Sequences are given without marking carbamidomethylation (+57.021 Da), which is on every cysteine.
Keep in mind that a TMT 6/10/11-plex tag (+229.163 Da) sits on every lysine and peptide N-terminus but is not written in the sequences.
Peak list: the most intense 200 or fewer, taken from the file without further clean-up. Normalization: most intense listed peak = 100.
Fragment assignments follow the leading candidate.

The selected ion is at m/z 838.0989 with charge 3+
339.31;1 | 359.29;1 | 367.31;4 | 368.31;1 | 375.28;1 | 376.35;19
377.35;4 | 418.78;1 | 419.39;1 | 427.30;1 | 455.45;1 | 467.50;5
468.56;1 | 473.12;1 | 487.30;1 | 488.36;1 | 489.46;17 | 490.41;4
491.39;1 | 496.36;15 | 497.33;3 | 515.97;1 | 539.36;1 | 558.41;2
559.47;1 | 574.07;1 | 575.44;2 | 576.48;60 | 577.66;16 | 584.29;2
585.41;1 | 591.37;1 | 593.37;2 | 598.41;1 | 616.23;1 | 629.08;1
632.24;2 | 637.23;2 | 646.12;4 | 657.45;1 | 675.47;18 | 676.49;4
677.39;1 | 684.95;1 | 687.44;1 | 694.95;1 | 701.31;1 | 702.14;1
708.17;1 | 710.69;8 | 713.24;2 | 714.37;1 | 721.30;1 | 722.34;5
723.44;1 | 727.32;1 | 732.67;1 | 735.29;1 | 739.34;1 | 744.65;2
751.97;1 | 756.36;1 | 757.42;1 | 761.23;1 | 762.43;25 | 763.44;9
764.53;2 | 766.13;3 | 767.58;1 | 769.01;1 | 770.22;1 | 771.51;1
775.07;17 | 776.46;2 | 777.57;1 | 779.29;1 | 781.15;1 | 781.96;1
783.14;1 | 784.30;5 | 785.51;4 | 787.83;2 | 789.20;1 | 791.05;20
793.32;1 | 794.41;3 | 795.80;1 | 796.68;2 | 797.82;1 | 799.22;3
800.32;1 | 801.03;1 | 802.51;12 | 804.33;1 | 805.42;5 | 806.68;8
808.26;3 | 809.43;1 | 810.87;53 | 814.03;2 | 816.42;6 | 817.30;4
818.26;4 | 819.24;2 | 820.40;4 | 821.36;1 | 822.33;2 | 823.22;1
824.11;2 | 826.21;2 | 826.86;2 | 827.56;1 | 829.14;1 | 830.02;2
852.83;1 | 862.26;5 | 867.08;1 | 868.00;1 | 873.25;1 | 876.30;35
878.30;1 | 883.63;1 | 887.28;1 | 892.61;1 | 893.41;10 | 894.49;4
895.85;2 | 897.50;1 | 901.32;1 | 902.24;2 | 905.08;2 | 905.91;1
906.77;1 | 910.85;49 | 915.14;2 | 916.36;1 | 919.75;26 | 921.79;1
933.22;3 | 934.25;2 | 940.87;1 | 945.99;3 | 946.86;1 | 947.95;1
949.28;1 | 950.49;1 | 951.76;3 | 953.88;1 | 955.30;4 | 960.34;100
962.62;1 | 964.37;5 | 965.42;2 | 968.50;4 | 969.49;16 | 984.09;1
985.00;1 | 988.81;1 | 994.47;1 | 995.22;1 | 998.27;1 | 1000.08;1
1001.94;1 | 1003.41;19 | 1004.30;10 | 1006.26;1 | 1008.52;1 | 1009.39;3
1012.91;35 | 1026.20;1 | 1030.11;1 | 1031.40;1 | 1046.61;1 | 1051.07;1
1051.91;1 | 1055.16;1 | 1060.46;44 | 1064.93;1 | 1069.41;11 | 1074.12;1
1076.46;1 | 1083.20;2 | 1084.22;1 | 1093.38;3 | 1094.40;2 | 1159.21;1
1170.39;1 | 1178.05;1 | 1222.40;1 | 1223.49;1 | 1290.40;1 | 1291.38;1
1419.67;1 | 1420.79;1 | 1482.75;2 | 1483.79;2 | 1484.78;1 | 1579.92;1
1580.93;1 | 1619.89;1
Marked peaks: 376.35: y1 +K | 489.46: y2 +L | 576.48: y3 +S | 675.47: y4 +V | 762.43: y5 +S | 893.41: y6 +M | 367.31: b1 +H | 496.36: b2 +E | 593.37: b3 +P | 722.34: b4 +E | 467.50: b6++ +NP | 646.12: b9++ +PPY | 710.69: b10++ +E | 775.07: b11++ +E | 810.87: b12++ +A | 876.30: b13++ +M | 919.75: b14++ +S | 1012.91: b16++ +VS | 1069.41: b17++ +L | 830.02: y13-H2O++ | 1003.41: b16-H2O++ | 910.85: b14-H2O++ or b14-NH3++ | 960.34: y15++ or b15-H2O++ | 1060.46: b17-H2O++ or b17-NH3++ | 368.31: b1 13C | 377.35: y1 13C | 490.41: y2 13C | 497.33: b2 13C | 577.66: y3 13C | 676.49: y4 13C | 723.44: b4 13C | 763.44: y5 13C | 894.49: y6 13C
Interpretation: HEPENPPPYEEAMSVSLK
Confidence: 99%
Error: +1.1 ppm | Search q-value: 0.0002 | Source protein: Reticulon-4 (RTN4, Q9NQC3) | Location: 651-668 | Observed mass: 2511.275 Da | Order not fixed by the main ion series: N5-P6, P7-Y9

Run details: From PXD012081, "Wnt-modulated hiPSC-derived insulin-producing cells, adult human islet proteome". Taxonomy: Homo sapiens. The sample: run type: fraction series; material: hiPSC-derived pancreatic endocrine cells and adult pancreatic islets (mixed in TMT pool); extract: basic pH reversed-phase peptide fraction. Digest: trypsin. Acquired on Orbitrap Fusion with CID. The fragment scans are low resolution (about ±0.5 m/z).